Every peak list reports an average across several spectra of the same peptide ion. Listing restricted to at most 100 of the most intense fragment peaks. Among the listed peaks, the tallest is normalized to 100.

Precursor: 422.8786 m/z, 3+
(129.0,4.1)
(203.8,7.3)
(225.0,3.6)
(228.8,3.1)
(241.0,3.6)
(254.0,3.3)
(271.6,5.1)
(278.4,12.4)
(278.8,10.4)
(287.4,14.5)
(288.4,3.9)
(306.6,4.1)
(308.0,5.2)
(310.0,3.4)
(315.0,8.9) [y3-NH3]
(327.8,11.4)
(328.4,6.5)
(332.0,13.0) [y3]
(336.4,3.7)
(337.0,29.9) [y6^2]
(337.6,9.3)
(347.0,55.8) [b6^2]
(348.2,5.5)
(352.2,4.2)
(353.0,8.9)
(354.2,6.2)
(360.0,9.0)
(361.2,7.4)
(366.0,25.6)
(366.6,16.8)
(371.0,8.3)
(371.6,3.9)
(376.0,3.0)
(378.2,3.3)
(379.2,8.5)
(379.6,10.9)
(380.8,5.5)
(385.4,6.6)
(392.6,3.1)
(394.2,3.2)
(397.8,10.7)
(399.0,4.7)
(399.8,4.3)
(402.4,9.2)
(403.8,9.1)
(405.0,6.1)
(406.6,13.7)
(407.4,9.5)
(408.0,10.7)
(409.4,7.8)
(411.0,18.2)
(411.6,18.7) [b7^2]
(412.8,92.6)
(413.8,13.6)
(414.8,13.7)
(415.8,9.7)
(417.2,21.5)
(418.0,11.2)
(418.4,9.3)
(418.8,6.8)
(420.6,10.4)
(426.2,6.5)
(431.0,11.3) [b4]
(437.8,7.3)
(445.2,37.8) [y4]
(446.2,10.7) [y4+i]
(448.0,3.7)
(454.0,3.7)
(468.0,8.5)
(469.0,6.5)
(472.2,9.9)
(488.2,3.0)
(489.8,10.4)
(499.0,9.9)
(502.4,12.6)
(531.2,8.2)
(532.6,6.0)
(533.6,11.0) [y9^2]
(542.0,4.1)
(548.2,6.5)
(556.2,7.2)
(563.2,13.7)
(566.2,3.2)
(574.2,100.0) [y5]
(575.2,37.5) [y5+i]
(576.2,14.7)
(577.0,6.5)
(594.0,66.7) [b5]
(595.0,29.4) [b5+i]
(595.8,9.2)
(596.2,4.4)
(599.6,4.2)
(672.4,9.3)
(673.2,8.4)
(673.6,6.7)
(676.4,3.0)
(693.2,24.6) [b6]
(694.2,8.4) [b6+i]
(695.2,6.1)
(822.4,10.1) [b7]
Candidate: VTDDYVEIQGK 0.99
PTMs: none | Formula: C55H87N13O21 | Matched intensity: 39% | Backbone bonds with an ion: 6 of 10

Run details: Sample: Danio rerio. The method of fragmentation was CID. Fragment tolerance: 0.5 m/z.